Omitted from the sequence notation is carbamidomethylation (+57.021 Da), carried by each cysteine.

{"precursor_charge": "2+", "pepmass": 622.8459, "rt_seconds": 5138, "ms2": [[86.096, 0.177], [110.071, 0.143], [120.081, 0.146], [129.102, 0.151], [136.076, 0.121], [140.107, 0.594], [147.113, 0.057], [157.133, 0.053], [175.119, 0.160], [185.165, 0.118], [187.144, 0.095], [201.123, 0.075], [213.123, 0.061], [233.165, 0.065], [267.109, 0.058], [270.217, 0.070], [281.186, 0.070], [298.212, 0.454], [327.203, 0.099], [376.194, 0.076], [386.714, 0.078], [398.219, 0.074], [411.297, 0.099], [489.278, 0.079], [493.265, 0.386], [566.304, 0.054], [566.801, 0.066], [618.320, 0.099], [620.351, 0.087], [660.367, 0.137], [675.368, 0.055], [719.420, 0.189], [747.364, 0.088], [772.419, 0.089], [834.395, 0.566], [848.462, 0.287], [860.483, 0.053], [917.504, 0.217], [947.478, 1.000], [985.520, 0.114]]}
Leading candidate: LK(prop)LSEELSGGR [0.90]
PTMs: propionylation on K2 | Mass error: +0.0 ppm | Matched intensity: 47% | Bonds covered: 8 of 10 | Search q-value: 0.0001 | Protein match: Actin-related protein 3 (ACTR3, P61158) | Position in protein: 347-357 | Precursor neutral mass: 1243.677 Da | Order not fixed by the main ion series: S8-G10
Assigned peaks:
ion	m/z
immonium L/I	86.10
y1+	175.12
int(LS)	201.12
a2+	270.22
b2-NH3+	281.19
b2+	298.21
y4+	376.19
b3+	411.30
y5+	489.28
y10++	566.30
y10++ isotope	566.80
y6+	618.32
y7+	747.36
y8+	834.40
y9+	947.48

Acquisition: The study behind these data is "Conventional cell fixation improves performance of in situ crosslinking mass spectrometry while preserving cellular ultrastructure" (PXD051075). Species in the dataset: Escherichia coli and Homo sapiens. Sample conditions: strain: A549; material: cells; treatment: 4% formaldehyde fixation; dose: 1 mM labeling reagent; time: 30 min labeling; medium: Ham's F-12K with 10% FBS. Proteins were cut into peptides with trypsin. Mass spectrometer: Orbitrap Eclipse. Fragmentation method: HCD.